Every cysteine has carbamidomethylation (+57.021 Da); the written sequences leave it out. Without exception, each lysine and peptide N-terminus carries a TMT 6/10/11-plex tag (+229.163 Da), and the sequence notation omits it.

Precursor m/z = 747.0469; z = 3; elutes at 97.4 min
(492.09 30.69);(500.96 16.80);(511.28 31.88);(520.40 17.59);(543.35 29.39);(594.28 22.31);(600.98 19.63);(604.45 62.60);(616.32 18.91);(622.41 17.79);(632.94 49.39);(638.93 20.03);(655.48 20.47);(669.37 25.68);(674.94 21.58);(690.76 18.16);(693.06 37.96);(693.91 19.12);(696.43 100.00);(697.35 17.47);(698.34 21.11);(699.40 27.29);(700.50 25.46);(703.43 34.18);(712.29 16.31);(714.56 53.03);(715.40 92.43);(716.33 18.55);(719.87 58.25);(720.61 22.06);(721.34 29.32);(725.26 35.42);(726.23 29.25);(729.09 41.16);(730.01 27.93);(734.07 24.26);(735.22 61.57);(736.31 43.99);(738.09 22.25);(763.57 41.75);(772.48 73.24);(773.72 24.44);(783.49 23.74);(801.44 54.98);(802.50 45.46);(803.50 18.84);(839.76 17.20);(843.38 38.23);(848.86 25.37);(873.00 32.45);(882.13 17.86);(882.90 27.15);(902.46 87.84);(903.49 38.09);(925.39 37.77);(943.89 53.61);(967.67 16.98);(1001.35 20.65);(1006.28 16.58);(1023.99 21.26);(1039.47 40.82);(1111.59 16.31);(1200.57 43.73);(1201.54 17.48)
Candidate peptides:
* TYSDFGTQAHTGQLQSIR, fairly confident, 90%
Theoretical neutral mass: 2238.1232 Da
Error: -1.9 ppm
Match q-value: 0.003
Protein: Beta-crystallin A2 (Cryba2, Q9JJV1)
Order taken from the database: T1-D4, G6-A9, G12-Q13, L14-R18
Peak assignments:
520.40 y_9 2+
600.98 b_9 2+
616.32 y_5
669.37 b_10 2+
696.43 b_4
697.35 b_4 isotope
719.87 b_11 2+
772.48 y_14 2+
801.44 y_7
843.38 b_5
902.46 y_8
903.49 y_8 isotope
1023.99 b_17-H2O 2+
1039.47 y_9
1200.57 b_9
1201.54 b_9 isotope

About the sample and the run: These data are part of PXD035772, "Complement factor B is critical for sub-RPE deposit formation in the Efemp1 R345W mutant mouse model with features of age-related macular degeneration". Sample origin: Mus musculus. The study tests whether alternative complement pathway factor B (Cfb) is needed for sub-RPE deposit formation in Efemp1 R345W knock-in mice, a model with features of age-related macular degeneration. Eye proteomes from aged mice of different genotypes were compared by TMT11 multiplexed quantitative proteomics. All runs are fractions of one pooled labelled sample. The protein sample was treated with trypsin for digestion. The mass spectrometer used was Orbitrap Fusion Lumos, with CID as the fragmentation method. Fragment m/z values are accurate only to about 0.5.